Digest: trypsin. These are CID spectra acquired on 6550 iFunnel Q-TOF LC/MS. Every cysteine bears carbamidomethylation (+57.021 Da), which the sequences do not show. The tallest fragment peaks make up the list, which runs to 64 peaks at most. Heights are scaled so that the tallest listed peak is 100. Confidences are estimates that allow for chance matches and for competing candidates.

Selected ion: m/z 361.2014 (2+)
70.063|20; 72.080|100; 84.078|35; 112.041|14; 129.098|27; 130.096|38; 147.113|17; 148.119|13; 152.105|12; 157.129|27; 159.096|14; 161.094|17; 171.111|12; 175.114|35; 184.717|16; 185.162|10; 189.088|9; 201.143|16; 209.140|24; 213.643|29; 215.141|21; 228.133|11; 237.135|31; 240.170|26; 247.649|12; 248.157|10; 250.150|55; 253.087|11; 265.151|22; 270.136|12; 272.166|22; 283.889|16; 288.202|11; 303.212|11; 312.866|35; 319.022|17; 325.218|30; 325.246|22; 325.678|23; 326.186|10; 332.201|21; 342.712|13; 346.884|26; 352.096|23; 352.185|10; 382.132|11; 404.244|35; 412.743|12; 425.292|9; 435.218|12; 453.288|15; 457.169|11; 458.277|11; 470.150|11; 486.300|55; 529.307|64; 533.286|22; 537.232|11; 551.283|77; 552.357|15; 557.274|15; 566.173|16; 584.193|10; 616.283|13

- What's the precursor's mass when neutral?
  720.388 Da. Working: subtract the proton mass 1.00728 from the m/z, then multiply by 2.

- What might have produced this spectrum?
  AVM[Oxidation]VSAK
Match confidence: 90%

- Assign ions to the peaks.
  immonium V at 72.080 | y1 at 147.113 | b2 at 171.111 | y6++ at 325.678 | p-H2O++ at 352.185 | y4 at 404.244 | y5 at 551.283 | b6-H2O at 557.274

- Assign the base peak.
  The m/z 72.080 peak is immonium V, meaning the immonium ion of valine.

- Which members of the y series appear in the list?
  y1, y4, y5 and y6.

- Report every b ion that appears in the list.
  b2.